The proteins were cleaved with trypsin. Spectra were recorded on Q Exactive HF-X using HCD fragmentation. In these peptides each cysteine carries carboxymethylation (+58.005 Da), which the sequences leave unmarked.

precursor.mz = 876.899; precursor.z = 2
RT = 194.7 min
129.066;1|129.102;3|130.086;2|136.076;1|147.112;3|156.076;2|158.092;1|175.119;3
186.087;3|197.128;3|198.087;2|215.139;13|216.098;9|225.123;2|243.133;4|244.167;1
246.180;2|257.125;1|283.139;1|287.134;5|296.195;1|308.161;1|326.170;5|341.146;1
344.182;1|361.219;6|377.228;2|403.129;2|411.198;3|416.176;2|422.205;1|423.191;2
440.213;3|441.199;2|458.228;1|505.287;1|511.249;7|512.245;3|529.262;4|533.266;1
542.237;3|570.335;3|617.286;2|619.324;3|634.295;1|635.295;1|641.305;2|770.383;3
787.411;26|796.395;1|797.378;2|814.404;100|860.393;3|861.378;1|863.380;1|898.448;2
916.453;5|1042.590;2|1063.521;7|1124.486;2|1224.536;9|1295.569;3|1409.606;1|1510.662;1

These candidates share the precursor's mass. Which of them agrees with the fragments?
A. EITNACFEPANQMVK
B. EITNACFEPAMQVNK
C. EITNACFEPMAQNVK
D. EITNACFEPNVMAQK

Option A, EITNACFEPANQMVK.

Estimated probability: 99%
Peak assignments: 147.11 y1; 246.18 y2; 505.29 y4; 619.32 y5; 787.41 y7; 916.45 y8; 1063.52 y9; 1224.54 y10; 1295.57 y11; 1409.61 y12; 1510.66 y13; 243.13 b2; 344.18 b3; 458.23 b4; 529.26 b5; 129.10 y1-H2O; 130.09 y1-NH3; 770.38 y7-NH3; 898.45 y8-H2O; 225.12 b2-H2O; 326.17 b3-H2O; 440.21 b4-H2O; 441.20 b4-NH3; 511.25 b5-H2O; 215.14 a2; 283.14 PAN internal; 287.13 TNA internal; 411.20 PANQ internal; 542.24 PANQM internal; 641.31 PANQMV internal